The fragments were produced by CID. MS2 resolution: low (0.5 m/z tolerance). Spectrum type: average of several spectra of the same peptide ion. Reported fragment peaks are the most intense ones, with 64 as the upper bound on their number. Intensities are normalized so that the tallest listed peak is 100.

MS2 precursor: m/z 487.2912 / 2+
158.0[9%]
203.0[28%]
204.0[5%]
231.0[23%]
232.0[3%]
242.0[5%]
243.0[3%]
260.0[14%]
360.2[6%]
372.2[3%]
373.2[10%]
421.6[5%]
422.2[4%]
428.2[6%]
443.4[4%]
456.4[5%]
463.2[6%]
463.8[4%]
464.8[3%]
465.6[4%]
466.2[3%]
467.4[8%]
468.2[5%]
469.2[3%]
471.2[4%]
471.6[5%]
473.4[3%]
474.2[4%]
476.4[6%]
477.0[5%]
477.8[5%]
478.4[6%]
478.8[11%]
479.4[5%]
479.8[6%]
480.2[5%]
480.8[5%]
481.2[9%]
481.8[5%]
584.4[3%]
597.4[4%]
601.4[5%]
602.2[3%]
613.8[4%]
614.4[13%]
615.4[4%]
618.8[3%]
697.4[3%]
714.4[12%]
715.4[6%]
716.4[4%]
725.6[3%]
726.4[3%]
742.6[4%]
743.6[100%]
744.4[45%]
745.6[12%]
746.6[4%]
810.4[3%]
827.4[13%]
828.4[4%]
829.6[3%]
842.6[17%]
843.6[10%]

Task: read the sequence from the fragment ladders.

Precursor m/z = 487.2912, charge = 2+, neutral mass = 972.568 Da.

We read the y series from the C-terminus, starting from water plus a proton (19.018):
y2 260.0: +241.0 = a gap, perhaps K/Q + L/I
y3 373.2: +113.2 = L/I
y5 614.4: +241.2 = a gap, perhaps K/Q + L/I
y6 743.6: +129.2 = E
y7 842.6: +99.0 = V
Final y -> MH+: 131.0 = M

b-ion ladder, read starting at the N-terminus, from a single proton (1.007):
b2 231.0: +230.0 = a gap, perhaps D + D, or E + T, or M + V
b3 360.2: +129.2 = E
b5 601.4: +241.2 = a gap, perhaps K/Q + L/I
b6 714.4: +113.0 = L/I
b7 827.4: +113.0 = L/I
MH+ - H2O - last b ion: 128.2 = K/Q

Reading, N- to C-terminus: MVE[241.2]LL(K/Q) (unresolved stretches are given as masses). Mass does not tell L from I, so L stands for either.

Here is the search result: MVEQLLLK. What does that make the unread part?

QL weighs 241.143, for the gap of 241.2.
Total: 972.568 Da calculated, 972.568 Da from the precursor.

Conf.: 99%
Peak labels:
203.0	a2
231.0	b2
260.0	y2
360.2	b3
373.2	y3
471.2	b4-17
597.4	y5-17
601.4	b5
614.4	y5
615.4	y5 isotope
697.4	b6-17
714.4	b6
715.4	b6 isotope
726.4	y6-17
743.6	y6
744.4	y6 isotope
810.4	b7-17
827.4	b7
828.4	b7 isotope
842.6	y7
843.6	y7 isotope